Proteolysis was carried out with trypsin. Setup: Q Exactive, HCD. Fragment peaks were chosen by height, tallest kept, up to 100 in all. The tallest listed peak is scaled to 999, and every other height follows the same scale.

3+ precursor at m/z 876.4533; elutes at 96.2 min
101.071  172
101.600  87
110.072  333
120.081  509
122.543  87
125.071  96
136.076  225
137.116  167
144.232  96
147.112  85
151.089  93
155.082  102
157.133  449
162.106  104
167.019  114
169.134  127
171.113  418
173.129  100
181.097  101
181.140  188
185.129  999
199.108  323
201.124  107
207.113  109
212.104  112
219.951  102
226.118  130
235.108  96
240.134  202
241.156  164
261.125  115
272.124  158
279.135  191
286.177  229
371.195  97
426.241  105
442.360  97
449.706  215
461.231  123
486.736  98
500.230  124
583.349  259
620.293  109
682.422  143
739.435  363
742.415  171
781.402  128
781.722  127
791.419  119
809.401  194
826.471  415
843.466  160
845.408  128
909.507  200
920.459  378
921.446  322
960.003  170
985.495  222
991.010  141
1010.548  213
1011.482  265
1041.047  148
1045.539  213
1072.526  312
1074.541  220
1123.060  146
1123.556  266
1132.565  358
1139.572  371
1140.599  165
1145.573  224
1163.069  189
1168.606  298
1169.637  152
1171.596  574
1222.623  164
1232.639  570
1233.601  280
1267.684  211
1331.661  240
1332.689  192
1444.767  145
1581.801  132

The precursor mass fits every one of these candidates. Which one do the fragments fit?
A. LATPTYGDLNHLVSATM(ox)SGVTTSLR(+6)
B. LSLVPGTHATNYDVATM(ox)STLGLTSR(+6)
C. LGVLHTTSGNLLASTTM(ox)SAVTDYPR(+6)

Option A.

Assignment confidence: secure
Ions assigned: immonium H at 110.072, immonium Y at 136.076, a2 at 157.133, y1 at 181.140, b2 at 185.129, b3 at 286.177, internal-ATPT at 371.195, y5 at 583.349, y6 at 682.422, y7 at 739.435, y15++ at 791.419, y8 at 826.471, y9-CH4SO at 909.507, y19++ at 991.010, y10-CH4SO at 1010.548, y20++ at 1072.526, y10 at 1074.541, y21++ at 1123.060, y21++ 13C at 1123.556, y11 at 1145.573, y22-NH3++ at 1163.069, y22++ at 1171.596, y12 at 1232.639, y13-CH4SO at 1267.684, y14 at 1444.767